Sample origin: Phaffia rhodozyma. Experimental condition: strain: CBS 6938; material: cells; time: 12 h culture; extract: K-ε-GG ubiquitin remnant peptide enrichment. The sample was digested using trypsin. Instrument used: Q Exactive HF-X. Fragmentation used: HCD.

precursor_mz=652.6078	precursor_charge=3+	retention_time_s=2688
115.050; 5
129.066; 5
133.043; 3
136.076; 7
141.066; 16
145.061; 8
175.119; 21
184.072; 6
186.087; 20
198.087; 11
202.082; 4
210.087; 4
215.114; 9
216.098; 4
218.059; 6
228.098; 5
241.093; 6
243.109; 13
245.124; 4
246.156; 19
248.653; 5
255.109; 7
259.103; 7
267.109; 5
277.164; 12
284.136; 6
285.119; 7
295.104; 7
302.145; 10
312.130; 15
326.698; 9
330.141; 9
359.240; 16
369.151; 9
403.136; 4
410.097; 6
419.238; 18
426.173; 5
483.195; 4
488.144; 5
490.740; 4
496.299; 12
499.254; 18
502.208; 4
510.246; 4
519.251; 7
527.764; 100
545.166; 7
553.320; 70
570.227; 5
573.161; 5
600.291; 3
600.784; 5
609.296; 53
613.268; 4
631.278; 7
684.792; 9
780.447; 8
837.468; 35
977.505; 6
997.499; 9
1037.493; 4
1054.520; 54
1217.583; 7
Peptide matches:
1. GGAGSGGGSC(+47.98)YGC(+57.02)GQVGHLAR	fairly confident, 90%
Modifications: trioxidation on C10 and carbamidomethylation on C13
Elemental formula: C75H118N28O30S2
Calculated mass: 1954.8010 Da
Cleavages seen: 16 of 20
Stretches of unproven order: G6-S9
Assigned peaks: b2 = 115.050, internal GA = 129.066, immonium C(cam) = 133.043, immonium Y = 136.076, internal GS = 145.061, y1 = 175.119, internal GSG-H2O = 184.072, b3 = 186.087, internal AGS-H2O = 198.087, internal GSG = 202.082, a4 = 215.114, internal AGS = 216.098, internal GC(+57.02) = 218.059, b4 = 243.109, y2 = 246.156, y4 2+ = 248.653, internal GSGG = 259.103, y5 2+ = 277.164, a5 = 302.145, b5-H2O = 312.130, y6 2+ = 326.698, b5 = 330.141, y3 = 359.240, b6-H2O = 369.151, internal GC(+57.02)GQ = 403.136, y8 2+ = 419.238, b7-H2O = 426.173, b8-H2O = 483.195, y9-NH3 2+ = 490.740, y4 = 496.299, y9 2+ = 499.254, y10-NH3 2+ = 519.251, y10 2+ = 527.764, y5 = 553.320, b9-H2O = 570.227, y11-NH3 2+ = 600.784, y11 2+ = 609.296, y12 2+ = 684.792, y7 = 780.447, y8 = 837.468, y9 = 997.499, y10-NH3 = 1037.493, y10 = 1054.520, y11 = 1217.583